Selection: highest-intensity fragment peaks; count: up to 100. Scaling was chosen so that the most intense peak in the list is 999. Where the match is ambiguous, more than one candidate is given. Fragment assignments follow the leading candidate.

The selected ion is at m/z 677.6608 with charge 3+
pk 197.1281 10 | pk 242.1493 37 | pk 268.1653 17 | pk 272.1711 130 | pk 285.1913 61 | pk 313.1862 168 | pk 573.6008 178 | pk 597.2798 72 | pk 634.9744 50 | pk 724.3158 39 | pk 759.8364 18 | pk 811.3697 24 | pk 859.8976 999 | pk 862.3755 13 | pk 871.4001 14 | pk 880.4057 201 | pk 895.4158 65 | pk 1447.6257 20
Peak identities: b3 (242.15); y2 (272.17); a4 (285.19); b4 (313.19); y18 3+ (597.28); y19 3+ (634.97); y16 2+ (811.37); y17 2+ (859.90); b19-H2O 2+ (871.40); b19 2+ (880.41); y18 2+ (895.42)
Proposed sequence: GALAPGMDDGIGGAASFRDPR - 0.60

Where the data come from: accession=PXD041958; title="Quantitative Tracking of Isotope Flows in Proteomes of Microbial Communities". The study develops a proteomic stable isotope probing method that identifies and quantifies 15N incorporation into thousands of proteins from microbial community samples. It was validated with acid mine drainage biofilm standards of known 15N enrichment and then used to follow 15N flow from established into regrowing biofilms over time. These runs are repeat injections of one dynamic SIP sample at the first time point. Conditions of this sample: organism: acid mine drainage microbial community; material: biofilm; time: time point 0; setting: laboratory bioreactor, 40 °C, aerobic. Digestion enzyme: trypsin. Mass spectrometer LTQ Orbitrap Velos, fragmentation CID.